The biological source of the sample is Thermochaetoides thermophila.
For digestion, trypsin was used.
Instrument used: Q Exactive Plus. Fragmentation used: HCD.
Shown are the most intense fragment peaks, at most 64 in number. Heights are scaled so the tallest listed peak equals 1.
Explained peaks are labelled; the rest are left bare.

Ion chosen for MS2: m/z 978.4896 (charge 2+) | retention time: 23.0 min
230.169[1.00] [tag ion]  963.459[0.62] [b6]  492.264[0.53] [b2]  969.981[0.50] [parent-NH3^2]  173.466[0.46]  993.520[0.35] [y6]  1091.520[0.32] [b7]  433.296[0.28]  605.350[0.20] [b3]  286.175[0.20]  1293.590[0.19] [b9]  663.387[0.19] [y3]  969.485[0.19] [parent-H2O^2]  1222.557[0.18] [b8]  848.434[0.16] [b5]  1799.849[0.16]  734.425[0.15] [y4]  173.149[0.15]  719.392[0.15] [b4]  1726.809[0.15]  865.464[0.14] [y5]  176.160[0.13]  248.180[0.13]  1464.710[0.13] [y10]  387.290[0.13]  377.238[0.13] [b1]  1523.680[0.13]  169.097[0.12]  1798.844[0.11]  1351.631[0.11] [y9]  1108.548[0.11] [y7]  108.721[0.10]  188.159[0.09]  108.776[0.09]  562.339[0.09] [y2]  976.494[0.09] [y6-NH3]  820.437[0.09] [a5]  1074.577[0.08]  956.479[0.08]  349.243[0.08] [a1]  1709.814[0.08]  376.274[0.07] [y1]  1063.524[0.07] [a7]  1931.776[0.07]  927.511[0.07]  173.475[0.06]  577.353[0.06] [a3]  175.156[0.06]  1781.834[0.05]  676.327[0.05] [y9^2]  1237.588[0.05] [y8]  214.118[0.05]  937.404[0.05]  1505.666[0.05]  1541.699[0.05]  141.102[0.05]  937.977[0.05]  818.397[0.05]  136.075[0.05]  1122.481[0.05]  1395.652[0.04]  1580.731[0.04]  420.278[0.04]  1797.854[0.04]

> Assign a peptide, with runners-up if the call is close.
(+229.16)-FDLNEDQMATE(+57.02)K(+229.16)
Confidence in the match: 90%
Close rivals: nothing close

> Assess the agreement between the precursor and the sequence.
By calculation the m/z is 978.4929, which means an error of -3.3 ppm.

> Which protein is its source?
Transaldolase (CTHT_0013420, G0S1F6, Chaetomium thermophilum), residues 284 to 295.

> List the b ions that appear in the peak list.
b1, b2, b3, b4, b5, b6, b7, b8 and b9.

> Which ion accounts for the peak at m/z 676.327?
m/z 676.327 is identified as y9^2, representing the last 9 residues (NEDQMATEK), charge 2+.